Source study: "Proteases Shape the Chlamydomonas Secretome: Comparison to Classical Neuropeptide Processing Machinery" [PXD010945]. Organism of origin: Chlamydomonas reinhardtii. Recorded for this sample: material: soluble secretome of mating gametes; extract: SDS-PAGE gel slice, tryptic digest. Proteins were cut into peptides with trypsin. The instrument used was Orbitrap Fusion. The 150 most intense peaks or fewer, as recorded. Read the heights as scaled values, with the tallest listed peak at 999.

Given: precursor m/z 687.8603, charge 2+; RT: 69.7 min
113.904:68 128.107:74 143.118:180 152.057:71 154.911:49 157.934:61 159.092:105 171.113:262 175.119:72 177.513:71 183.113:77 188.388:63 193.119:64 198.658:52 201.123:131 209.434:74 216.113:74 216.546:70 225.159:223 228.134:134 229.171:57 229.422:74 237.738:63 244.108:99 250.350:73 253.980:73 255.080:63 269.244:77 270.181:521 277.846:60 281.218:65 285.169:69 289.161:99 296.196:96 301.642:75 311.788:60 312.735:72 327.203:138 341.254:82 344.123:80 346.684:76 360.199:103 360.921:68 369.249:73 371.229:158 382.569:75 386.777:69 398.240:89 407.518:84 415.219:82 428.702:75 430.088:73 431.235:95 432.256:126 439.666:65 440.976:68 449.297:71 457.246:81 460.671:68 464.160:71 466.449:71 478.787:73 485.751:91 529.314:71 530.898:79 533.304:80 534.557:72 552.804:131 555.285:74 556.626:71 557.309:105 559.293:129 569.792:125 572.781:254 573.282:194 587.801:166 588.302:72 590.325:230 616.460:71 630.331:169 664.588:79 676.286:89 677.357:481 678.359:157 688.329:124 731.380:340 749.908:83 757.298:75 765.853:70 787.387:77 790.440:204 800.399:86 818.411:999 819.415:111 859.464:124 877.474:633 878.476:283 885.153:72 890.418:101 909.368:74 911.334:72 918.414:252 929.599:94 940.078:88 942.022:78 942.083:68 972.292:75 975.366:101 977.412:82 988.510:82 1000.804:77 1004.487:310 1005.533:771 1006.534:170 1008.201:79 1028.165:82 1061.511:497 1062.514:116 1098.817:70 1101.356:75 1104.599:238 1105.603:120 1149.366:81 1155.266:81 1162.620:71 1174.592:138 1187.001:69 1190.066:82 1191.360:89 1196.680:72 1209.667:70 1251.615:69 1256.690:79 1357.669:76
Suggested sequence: VTLGWSTAQAAGGR (near certain, 99%)
Elemental formula: C59H95N19O19 | Calculated monoisotopic mass: 1373.7052 Da | Precursor error: +0.6 ppm | Cleavages seen: 11 of 13 | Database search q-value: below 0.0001 | Observed mass: 1373.706 Da
Ion assignments: 175.12 y_1, 289.16 y_3, 360.20 y_4, 431.24 y_5, 559.29 y_6, 630.33 y_7, 731.38 y_8, 818.41 y_9, 1004.49 y_10, 1061.51 y_11, 1174.59 y_12, 587.80 y_12^2+, 201.12 b_2, 371.23 b_4, 557.31 b_5, 800.40 y_9-18, 183.11 b_2-18, 296.20 b_3-18, 529.31 a_5, 159.09 Imm-W, 588.30 y_12^2+ 13C, 819.42 y_9 13C, 1062.51 y_11 13C